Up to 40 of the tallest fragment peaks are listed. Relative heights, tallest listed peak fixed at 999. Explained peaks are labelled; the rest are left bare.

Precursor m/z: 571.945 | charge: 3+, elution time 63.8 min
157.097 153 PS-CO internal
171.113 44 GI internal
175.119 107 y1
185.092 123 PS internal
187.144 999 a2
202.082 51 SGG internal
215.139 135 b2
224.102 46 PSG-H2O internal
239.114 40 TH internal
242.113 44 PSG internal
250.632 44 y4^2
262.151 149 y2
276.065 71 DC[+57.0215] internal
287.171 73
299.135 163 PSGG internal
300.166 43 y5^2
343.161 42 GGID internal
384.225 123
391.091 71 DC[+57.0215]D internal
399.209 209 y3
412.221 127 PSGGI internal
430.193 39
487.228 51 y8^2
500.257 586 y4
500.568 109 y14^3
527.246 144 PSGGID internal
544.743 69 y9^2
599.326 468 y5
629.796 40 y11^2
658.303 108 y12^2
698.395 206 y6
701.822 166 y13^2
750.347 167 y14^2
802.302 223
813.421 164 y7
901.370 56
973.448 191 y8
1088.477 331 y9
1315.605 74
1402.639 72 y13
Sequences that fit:
1) TLPSGGIDC[+57.0215]DVVTHSR	confident, 99%
Mods: carbamidomethylation on C9; Elemental formula: C70H116N22O26S; Calculated mass: 1712.8152 Da; Cleavages seen: 13 of 15; Species: Ruegeria pomeroyi; Precursor neutral mass: 1712.813 Da; Order not shown by the fragments: T1-L2, G6-I7

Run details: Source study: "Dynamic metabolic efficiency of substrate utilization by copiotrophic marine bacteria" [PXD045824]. The study covers Alteromonas macleodii and Ruegeria pomeroyi DSS-3. Sample details: strain: DSS-3; material: cells; medium: glucose + acetate. The peptides come from proteins digested with trypsin. The peptides were measured on Orbitrap Fusion.